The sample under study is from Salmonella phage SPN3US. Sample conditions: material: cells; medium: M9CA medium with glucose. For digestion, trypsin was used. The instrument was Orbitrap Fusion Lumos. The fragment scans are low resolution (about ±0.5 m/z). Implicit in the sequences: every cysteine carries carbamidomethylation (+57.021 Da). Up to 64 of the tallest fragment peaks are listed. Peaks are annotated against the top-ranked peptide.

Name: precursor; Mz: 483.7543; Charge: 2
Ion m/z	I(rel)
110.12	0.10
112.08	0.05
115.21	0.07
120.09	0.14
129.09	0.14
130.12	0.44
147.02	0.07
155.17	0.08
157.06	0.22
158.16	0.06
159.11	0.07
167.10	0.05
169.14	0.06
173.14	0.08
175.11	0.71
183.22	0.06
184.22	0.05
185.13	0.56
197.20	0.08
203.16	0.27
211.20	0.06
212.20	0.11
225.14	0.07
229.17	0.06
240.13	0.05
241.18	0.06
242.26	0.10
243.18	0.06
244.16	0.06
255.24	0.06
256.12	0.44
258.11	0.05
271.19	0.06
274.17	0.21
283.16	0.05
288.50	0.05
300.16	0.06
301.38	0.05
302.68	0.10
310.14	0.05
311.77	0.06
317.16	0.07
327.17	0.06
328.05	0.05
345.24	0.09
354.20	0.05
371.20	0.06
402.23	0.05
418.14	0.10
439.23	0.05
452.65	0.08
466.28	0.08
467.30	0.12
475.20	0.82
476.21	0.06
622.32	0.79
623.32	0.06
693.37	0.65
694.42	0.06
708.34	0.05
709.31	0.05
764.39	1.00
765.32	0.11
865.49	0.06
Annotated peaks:
418.14 y4+
622.32 y6+
693.37 y7+
764.39 y8+
865.49 y9+
203.16 b2+
274.17 b3+
345.24 b4+
157.06 y1-H2O+
300.16 y3-NH3+
302.68 y6-H2O++
185.13 b2-H2O+
256.12 b3-H2O+
327.17 b4-H2O+
175.11 y1+ or a2+
120.09 immonium F
623.32 y6+ 13C
694.42 y7+ 13C
765.32 y8+ 13C
Candidate: TTAAFGTAAR [99%]
PTMs: none
Formula: C41H67N13O14
Precursor mass error: +1.0 ppm
Explained intensity: 58%
Bond coverage: 5 of 9
Observed mass: 965.494 Da
Order not shown by the fragments: F5-G6, T7-R10